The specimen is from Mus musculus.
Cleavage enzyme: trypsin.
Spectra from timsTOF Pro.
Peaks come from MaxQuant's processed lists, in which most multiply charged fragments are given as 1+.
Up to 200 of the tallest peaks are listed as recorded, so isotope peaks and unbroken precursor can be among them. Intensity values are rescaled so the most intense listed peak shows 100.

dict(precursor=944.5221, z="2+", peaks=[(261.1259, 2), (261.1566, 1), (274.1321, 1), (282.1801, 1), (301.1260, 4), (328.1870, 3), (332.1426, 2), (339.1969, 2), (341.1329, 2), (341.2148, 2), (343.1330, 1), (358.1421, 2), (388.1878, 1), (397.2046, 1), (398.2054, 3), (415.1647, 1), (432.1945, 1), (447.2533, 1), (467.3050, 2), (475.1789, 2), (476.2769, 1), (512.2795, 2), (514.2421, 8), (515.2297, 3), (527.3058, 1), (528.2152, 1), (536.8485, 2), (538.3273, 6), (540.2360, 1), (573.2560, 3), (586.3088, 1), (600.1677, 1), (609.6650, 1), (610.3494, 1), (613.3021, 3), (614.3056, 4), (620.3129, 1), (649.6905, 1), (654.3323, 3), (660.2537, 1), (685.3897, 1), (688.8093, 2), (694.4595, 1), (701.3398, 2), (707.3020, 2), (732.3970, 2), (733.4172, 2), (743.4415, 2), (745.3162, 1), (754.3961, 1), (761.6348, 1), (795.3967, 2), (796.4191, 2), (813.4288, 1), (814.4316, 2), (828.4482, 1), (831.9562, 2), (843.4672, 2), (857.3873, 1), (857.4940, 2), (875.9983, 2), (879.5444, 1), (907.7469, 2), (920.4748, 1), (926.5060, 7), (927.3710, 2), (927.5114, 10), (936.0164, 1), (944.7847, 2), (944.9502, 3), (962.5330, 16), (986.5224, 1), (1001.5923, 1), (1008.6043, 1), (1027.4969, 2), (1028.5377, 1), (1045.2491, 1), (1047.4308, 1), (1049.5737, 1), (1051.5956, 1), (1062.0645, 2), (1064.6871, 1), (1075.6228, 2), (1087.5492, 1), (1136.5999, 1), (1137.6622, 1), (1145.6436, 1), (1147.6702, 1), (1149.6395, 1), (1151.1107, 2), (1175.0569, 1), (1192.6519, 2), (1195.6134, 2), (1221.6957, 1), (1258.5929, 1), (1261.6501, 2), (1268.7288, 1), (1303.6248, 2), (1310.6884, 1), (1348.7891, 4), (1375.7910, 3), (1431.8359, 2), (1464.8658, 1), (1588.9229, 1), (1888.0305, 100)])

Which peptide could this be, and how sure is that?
{"HYGGVVSLIPIVLDFMK": "almost certain, 99%"}

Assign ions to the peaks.
* 261.1259 = y2-NH3
* 301.1260 = b2
* 358.1421 = b3
* 398.2054 = b8-H2O++
* 415.1647 = b4
* 512.2795 = b10++
* 514.2421 = b5
* 540.2360 = y4
* 613.3021 = b6
* 795.3967 = b8-H2O
* 813.4288 = b8
* 875.9983 = y16++
* 926.5060 = b9
* 936.0164 = precursor-NH3++
* 962.5330 = y8
* 1075.6228 = y9
* 1348.7891 = b13
* 1888.0305 = precursor

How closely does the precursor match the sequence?
The error is -1.7 ppm, given a calculated m/z of 944.5237.